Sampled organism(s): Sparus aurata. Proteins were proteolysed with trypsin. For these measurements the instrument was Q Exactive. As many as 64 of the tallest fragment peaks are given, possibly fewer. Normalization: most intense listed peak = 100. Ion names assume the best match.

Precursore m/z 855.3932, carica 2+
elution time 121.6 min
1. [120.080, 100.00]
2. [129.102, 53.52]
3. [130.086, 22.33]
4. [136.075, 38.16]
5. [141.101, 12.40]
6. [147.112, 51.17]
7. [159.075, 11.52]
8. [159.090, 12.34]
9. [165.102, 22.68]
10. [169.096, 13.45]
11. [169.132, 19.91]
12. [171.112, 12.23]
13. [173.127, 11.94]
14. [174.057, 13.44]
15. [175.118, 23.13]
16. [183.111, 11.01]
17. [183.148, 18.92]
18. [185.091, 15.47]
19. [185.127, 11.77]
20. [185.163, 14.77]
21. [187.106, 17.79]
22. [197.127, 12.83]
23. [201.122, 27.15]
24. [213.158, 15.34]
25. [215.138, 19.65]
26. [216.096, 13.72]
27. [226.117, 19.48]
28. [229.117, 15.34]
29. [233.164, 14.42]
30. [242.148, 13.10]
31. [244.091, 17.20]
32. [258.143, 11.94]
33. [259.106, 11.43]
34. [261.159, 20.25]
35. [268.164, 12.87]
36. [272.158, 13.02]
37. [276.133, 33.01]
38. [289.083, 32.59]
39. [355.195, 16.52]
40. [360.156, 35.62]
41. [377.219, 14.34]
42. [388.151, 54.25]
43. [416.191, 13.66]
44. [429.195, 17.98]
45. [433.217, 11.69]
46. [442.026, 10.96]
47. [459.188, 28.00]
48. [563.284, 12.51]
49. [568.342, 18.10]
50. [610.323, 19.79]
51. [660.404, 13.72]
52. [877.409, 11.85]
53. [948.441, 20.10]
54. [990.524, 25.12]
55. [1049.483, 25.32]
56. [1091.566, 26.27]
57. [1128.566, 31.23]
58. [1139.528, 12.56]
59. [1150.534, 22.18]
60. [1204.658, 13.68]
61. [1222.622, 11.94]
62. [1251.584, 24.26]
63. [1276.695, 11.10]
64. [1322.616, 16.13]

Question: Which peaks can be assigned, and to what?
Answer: 147.112 y1 +K, 377.219 y3 +MV, 563.284 y5 +GE, 877.409 y8 +ENA, 948.441 y9 +A, 1049.483 y10 +T, 1150.534 y11 +T, 1251.584 y12 +T, 1322.616 y13 +A, 174.057 b1 +(ac)-M, 289.083 b2 +D, 388.151 b3 +V, 459.188 b4 +A, 129.102 y1-H2O, 130.086 y1-NH3, 360.156 a3, 272.158 internal VAT

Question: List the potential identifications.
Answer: (ac)-MDVATTTAENAGEMVK
Match confidence: near certain